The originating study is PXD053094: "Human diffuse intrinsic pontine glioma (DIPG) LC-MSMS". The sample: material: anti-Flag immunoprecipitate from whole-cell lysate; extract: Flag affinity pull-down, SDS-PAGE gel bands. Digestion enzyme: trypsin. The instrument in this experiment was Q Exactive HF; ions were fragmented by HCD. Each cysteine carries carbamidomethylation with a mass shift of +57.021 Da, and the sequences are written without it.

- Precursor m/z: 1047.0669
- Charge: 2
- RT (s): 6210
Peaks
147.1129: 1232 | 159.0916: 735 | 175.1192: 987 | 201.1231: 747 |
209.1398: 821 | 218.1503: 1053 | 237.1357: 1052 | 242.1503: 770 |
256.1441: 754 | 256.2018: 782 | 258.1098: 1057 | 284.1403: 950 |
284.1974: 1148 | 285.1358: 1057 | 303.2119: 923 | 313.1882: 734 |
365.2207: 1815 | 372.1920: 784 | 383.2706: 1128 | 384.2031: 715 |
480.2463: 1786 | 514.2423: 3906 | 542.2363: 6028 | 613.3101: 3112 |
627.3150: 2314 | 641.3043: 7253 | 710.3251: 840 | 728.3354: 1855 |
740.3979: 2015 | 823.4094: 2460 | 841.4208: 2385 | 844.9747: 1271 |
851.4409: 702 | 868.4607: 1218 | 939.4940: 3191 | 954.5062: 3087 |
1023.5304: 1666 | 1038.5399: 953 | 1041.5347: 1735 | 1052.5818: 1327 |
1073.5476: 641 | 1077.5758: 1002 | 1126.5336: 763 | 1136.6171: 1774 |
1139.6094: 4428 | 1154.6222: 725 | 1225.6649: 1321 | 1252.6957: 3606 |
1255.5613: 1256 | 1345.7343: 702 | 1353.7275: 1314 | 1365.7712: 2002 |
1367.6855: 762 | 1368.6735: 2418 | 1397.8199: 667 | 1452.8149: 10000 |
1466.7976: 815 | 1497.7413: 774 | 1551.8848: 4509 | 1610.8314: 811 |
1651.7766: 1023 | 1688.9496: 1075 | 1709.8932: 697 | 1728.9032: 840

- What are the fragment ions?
  147.1129 = y_1, 218.1503 = y_2, 365.2207 = y_3, 480.2463 = y_4, 627.3150 = y_5, 740.3979 = y_6, 868.4607 = y_7, 939.4940 = y_8, 1052.5818 = y_9, 1139.6094 = y_10, 1252.6957 = y_11, 1365.7712 = y_12, 1452.8149 = y_13, 1551.8848 = y_14, 1688.9496 = y_15, 844.9747 = y_15²⁺, 258.1098 = b_3, 542.2363 = b_5, 641.3043 = b_6, 728.3354 = b_7, 841.4208 = b_8, 954.5062 = b_9, 1041.5347 = b_10, 1154.6222 = b_11, 1225.6649 = b_12, 1353.7275 = b_13, 1466.7976 = b_14, 1728.9032 = b_16, 201.1231 = y_2-NH3, 851.4409 = y_7-NH3, 710.3251 = b_7-H2O, 823.4094 = b_8-H2O, 1023.5304 = b_10-H2O, 1136.6171 = b_11-H2O, 514.2423 = a_5, 613.3101 = a_6, 1038.5399 = precursor-NH3²⁺, 209.1398 = HV-CO internal, 237.1357 = HV internal, 242.1503 = QL internal, 285.1358 = FH internal, 313.1882 = IAQ internal, 384.2031 = FHV internal

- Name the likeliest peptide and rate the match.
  {"GAEFHVSLLSIAQLFDFAK": "99%"}

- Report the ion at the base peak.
  Ion: y_13. m/z: 1452.8149. Corresponds to the last 13 residues (SLLSIAQLFDFAK), charge 1+.